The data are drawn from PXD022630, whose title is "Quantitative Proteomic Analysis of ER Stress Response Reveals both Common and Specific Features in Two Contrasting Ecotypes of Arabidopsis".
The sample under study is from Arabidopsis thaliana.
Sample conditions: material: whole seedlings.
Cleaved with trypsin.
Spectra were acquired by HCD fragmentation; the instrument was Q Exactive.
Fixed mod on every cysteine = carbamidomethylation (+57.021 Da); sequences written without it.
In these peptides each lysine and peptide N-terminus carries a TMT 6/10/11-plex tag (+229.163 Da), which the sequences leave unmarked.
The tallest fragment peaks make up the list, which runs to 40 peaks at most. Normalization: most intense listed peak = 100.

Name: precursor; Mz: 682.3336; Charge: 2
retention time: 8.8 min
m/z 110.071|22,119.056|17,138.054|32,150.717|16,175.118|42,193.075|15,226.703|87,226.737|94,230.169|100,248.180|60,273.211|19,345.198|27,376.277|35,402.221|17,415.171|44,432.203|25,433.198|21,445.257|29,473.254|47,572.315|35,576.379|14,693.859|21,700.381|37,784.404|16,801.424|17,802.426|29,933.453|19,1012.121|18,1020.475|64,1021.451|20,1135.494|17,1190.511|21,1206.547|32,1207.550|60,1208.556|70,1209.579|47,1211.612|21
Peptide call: DGAVQTMPCR
Probability: 99%
Molecular formula: C52[13C]4H95N16[15N]O18S2
Calculated monoisotopic mass: 1362.6587 Da
Mass error: -4.4 ppm
Matched intensity: 33%
Bond coverage: 8 of 9
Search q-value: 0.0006
What each peak is: 175.12 (y1); 230.17 (whole tag); 345.20 (b1); 402.22 (b2); 415.17 (y3-17); 432.20 (y3); 445.26 (a3); 473.25 (b3); 572.32 (b4); 700.38 (b5); 784.40 (b6-17); 801.42 (b6)